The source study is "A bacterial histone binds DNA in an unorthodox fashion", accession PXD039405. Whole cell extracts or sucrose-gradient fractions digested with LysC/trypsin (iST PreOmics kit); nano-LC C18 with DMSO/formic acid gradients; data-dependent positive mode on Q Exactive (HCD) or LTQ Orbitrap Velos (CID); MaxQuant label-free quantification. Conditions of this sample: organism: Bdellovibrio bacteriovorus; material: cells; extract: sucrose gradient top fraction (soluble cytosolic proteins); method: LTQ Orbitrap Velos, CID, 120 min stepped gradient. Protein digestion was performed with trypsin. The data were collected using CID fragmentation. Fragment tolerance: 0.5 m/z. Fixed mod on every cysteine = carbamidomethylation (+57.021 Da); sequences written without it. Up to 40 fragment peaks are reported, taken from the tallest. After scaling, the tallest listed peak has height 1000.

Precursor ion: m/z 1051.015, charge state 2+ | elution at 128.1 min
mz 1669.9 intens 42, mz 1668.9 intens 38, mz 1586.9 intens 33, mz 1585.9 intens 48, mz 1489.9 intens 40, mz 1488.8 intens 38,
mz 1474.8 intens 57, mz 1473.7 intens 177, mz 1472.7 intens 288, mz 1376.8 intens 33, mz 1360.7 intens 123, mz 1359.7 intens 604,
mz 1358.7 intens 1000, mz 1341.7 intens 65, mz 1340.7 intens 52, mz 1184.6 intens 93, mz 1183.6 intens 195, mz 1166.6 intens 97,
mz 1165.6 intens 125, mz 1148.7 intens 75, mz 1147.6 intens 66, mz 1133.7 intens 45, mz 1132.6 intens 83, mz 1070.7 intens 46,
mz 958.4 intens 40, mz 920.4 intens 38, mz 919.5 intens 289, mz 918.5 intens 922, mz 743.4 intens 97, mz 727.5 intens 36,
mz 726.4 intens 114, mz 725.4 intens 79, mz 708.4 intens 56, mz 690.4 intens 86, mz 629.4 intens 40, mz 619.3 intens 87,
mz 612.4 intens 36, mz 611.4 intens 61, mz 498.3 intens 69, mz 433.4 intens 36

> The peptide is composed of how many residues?
It has 19 residues.

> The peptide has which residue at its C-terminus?
Lysine [K].

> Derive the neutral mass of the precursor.
The expression (m/z − 1.00728) × 2 evaluates to 2100.015 Da.

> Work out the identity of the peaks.
433.4	y4
619.3	y5
690.4	y6
918.5	y8
1132.6	y10
1358.7	y12
1472.7	y13
1585.9	y14
629.4	b6
743.4	b7
1070.7	b10
1183.6	b11
1668.9	b15
1340.7	y12-H2O
1341.7	y12-NH3
498.3	b5-H2O
611.4	b6-H2O
725.4	b7-H2O
726.4	b7-NH3
1165.6	b11-H2O
727.5	b7-NH3 M+1
919.5	y8 M+1
1133.7	y10 M+1
1184.6	b11 M+1
1359.7	y12 M+1
1473.7	y13 M+1
1586.9	y14 M+1
1669.9	b15 M+1

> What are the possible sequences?
SVSELLNPETLPMAWDNGK [0.99]

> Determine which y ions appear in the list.
y4, y5, y6, y8, y10, y12, y13 and y14.

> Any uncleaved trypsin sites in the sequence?
Missed sites: 0.

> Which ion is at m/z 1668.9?
m/z 1668.9 is assigned as b15, that is, the first 15 residues (SVSELLNPETLPMAW), charge 1+.